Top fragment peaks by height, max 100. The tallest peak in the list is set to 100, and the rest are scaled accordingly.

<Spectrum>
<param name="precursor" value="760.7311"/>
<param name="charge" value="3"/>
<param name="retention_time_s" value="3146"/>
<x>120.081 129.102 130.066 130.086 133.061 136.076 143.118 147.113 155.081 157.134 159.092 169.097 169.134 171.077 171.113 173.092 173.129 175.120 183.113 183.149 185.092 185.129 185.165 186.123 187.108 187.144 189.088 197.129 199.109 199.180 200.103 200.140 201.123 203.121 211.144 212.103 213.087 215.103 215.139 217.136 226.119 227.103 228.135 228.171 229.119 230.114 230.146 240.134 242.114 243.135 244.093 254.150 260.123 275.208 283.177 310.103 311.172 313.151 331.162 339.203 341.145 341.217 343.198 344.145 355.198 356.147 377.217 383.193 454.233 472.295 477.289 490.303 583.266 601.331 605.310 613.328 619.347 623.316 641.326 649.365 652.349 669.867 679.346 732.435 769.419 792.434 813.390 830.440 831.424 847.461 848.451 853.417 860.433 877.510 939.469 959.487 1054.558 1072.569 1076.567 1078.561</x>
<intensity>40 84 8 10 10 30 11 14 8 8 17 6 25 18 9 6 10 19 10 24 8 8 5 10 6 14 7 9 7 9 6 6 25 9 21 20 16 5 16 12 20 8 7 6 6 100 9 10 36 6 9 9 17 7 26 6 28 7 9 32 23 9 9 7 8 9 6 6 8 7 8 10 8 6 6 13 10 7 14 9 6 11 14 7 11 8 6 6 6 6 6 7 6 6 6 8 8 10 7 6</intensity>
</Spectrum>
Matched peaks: y1 +N (133.061), y2 +P (230.114), y3 +L (343.198), y7 (848.451), b2 +TS (189.088), b3 +A (260.123), b4 +A (331.162), b8 (641.326), b12 (1076.567), y2-H2O (212.103), y2-NH3 (213.087), y7-H2O (830.440), y7-NH3 (831.424), b2-H2O (171.077), b3-H2O (242.114), b4-H2O (313.151), b8-H2O (623.316), a8 (613.328), internal APG (226.119), internal AAP (240.134), internal GVP (254.150), internal PGGV (311.172), internal PLQ (339.203), internal PQD (341.145), internal FTK (377.217), internal PQDL (454.233), internal FTKL (490.303), Imm-F (120.081)
Matches:
1) TSAAPGGVPLQPQDLEFTKLPN	fairly high
Matched intensity: 39%
Bond coverage: 9 of 21
Protein match: Cytochrome b-c1 complex subunit 2, mitochondrial (Uqcrc2, Q9DB77)
Protein positions: 24-45
Organism: Mus musculus
Peptide ends: one end was not made by the enzyme
Residues the ladder does not order: T1-S2, P5-V8, P9-P12, Q13-L15, E16-K19

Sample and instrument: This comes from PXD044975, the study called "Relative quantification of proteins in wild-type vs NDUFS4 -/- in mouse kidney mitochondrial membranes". The sample was obtained from Mus musculus. Recorded for this sample: material: kidney mitochondrial membranes; genotype: wild type; health: healthy; time: age 4-5 weeks. The enzyme used for digestion was trypsin. The spectra come from Q Exactive HF, and fragmentation was by HCD.